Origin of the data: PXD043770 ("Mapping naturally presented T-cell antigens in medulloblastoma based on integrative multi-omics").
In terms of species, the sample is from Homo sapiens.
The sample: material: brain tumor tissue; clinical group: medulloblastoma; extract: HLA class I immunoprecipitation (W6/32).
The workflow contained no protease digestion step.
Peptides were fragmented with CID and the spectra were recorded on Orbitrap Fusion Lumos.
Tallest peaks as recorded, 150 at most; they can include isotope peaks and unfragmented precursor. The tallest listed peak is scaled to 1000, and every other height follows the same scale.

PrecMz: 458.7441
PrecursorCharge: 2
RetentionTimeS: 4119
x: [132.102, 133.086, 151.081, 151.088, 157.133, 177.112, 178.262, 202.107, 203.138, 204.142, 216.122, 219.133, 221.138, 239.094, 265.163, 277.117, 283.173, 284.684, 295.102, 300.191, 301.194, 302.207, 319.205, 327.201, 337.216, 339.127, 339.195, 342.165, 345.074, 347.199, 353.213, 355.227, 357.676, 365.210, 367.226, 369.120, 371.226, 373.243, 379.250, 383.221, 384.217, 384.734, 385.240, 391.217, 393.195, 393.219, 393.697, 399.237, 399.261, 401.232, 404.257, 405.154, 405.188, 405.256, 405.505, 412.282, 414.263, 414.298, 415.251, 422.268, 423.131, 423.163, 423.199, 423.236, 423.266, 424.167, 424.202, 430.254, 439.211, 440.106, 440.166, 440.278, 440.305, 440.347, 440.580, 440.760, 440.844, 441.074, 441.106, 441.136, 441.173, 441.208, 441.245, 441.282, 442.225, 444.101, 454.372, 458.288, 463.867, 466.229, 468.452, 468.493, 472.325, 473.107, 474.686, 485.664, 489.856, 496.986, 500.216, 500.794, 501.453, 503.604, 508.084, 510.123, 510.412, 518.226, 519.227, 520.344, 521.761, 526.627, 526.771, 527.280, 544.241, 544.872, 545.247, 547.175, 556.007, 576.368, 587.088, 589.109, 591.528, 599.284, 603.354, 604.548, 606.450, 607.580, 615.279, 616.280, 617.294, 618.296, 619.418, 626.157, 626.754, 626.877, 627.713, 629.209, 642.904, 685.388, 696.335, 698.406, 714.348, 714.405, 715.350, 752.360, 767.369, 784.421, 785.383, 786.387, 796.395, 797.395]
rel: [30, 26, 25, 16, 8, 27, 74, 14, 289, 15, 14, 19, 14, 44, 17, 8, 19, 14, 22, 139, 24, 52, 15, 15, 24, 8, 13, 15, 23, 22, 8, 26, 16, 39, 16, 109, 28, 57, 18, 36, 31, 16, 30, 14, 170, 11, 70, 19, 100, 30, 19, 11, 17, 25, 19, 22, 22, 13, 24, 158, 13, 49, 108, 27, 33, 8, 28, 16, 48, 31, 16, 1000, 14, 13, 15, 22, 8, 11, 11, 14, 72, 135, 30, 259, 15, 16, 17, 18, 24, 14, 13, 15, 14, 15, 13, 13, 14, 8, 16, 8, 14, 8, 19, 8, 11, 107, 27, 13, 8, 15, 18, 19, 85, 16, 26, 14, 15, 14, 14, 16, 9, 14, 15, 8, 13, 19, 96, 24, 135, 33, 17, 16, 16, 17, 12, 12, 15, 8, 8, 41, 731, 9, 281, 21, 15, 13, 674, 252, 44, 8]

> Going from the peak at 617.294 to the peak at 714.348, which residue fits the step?
The distance between the peaks is 97.054, which fits the residue mass of proline (P), 97.053.

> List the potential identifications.
M[+15.9949]AISPTPAL [highly likely]

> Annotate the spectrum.
- y(1), 132.10
- y(2), 203.14
- y(3), 300.19
- y(7), 698.41
- b(6), 617.29
- b(7), 714.35
- b(8), 785.38
- b(6)-H2O, 599.28
- b(7)-H2O, 696.34
- b(8)-H2O, 767.37
- y(2) iso1, 204.14
- y(3) iso1, 301.19
- b(6) iso1, 618.30
- b(7) iso1, 715.35
- b(8) iso1, 786.39

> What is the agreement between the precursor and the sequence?
Theory gives m/z 458.7441; the error is then +0.1 ppm.